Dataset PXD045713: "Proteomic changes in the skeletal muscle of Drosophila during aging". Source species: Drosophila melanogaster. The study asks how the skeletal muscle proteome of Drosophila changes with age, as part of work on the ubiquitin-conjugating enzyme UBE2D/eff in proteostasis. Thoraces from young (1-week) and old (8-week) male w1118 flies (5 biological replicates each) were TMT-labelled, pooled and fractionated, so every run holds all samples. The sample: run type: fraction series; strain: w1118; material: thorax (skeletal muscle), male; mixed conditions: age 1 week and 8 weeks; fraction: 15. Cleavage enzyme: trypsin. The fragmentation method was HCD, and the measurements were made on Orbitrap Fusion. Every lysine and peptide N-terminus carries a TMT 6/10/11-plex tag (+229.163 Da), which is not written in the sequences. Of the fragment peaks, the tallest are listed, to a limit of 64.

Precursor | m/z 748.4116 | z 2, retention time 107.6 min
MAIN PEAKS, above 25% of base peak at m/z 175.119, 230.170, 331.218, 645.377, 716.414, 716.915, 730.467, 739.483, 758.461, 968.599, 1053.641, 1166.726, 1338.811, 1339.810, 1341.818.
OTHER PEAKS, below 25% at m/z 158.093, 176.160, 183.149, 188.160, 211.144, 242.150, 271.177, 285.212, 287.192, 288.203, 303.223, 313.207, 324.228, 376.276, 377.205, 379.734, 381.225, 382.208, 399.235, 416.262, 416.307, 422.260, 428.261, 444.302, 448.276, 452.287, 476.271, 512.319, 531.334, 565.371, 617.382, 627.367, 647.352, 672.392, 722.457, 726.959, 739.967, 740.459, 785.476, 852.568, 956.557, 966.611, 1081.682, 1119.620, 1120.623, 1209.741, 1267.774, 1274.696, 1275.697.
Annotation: 175.119 is y1 | 647.352 is y5 | 956.557 is y8 | 1119.620 is y9 | 377.205 is b1 | 158.093 is y1-NH3 | 476.271 is b2-CH4SO | 672.392 is b4-CH4SO | 785.476 is b5-CH4SO | 716.414 is precursor-CH4SO++ | 230.170 is intact tag | 1120.623 is y9 isotope
Proposed peptide: M(ox)YPVLPFLDR (confidence 90%)
Calculated mass: 1494.8108 Da
Mass error: -1.4 ppm
Bonds covered: 4 of 9
Protein: Cytochrome P450 6g1 (Cyp6g1, Q9V674)
Protein positions: 374-383
Protein's organism: Drosophila melanogaster
Measured neutral mass: 1494.809 Da
Looks chimeric with: TLSNIPLLQIR (2+), giving 288.203 is y2 | 416.262 is y3 | 444.302 is b2 | 531.334 is b3 | 645.377 is b4 | 739.483 is y6 | 758.461 is b5 | 852.568 is y7 | 966.611 is y8 | 968.599 is b7 | 1053.641 is y9 | 1081.682 is b8 | 1166.726 is y10 | 1209.741 is b9